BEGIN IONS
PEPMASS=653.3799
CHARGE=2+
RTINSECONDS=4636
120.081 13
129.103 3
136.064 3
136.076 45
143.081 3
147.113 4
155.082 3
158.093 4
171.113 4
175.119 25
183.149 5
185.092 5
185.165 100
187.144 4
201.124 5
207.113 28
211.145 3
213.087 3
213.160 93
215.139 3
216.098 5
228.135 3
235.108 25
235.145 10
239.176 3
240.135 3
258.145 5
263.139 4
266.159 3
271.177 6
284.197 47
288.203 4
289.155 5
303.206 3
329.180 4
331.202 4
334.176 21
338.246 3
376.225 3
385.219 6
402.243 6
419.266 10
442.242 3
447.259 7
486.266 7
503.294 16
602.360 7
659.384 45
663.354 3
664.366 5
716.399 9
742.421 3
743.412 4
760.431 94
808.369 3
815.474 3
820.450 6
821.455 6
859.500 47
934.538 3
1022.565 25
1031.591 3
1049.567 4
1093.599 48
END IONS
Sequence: LVAYVTGVTNIR [firm]
Error: +0.0 ppm
Bond coverage: 10 of 11
Protein's organism: Proteus mirabilis
Neutral mass: 1304.745 Da
Order not shown by the fragments: L1-V2
Matched peaks: 136.076 imm. Y; 158.093 y1-NH3; 171.113 internal VA; 175.119 y1; 185.165 a2; 201.124 internal VT; 207.113 internal AY-CO; 213.160 b2; 216.098 internal TN; 228.135 internal NI; 235.108 internal AY; 235.145 internal YV-CO; 240.135 internal VTG-H2O; 258.145 internal VTG; 263.139 internal YV; 271.177 y2-NH3; 284.197 b3; 288.203 y2; 329.180 internal TNI; 334.176 internal VAY; 385.219 y3-NH3; 402.243 y3; 419.266 a4; 447.259 b4; 486.266 y4-NH3; 503.294 y4; 602.360 y5; 659.384 y6; 742.421 y7-H2O; 743.412 y7-NH3; 760.431 y7; 859.500 y8; 1022.565 y9; 1093.599 y10

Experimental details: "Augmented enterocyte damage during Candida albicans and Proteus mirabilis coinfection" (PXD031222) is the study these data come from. The study covers Candida albicans and Proteus mirabilis HI4320. The sample: strain: HI4320; medium: KBM cell culture medium; treatment: none (unconditioned medium); time: 5 h. Protease used: trypsin. Instrument | Q Exactive HF.